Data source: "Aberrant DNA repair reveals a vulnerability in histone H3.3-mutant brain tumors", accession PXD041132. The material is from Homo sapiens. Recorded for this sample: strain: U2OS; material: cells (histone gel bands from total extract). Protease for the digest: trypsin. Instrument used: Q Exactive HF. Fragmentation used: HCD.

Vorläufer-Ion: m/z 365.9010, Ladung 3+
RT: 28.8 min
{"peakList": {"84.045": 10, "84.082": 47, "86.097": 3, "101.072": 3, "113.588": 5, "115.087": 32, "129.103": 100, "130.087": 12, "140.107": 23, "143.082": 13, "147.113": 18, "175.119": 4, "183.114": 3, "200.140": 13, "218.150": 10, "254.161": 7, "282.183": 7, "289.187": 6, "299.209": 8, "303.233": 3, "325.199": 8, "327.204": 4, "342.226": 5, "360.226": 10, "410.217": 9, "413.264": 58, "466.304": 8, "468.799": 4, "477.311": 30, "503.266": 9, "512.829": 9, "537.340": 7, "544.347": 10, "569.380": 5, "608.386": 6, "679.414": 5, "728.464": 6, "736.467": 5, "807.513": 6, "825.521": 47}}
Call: AAKPK[Propionyl]K[Propionyl]AAAK
Match confidence: fairly confident, 90%
Other candidates: none
Theoretical neutral mass: 1094.6812 Da; Explained intensity: 82%; Bond coverage: 9 of 9; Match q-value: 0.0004; Precursor neutral mass: 1094.681 Da
Peak annotations: y1 at 147.113, y2 at 218.150, y3 at 289.187, y4 at 360.226, y5 at 544.347, y6 at 728.464, y7 at 825.521, y7++ at 413.264, y8++ at 477.311, y9++ at 512.829, y9+++ at 342.226, b2 at 143.082, b6 at 736.467, b7 at 807.513, y1-H2O at 129.103, y1-NH3 at 130.087, y2-H2O at 200.140, y8-NH3++ at 468.799, a2 at 115.087, int. PK[Propionyl] at 282.183, int. K[Propionyl]AA at 327.204, int. PK[Propionyl]K[Propionyl] at 466.304, int. PK[Propionyl]K[Propionyl]A at 537.340, int. PK[Propionyl]K[Propionyl]AAA at 679.414, imm(K-NH3) at 84.082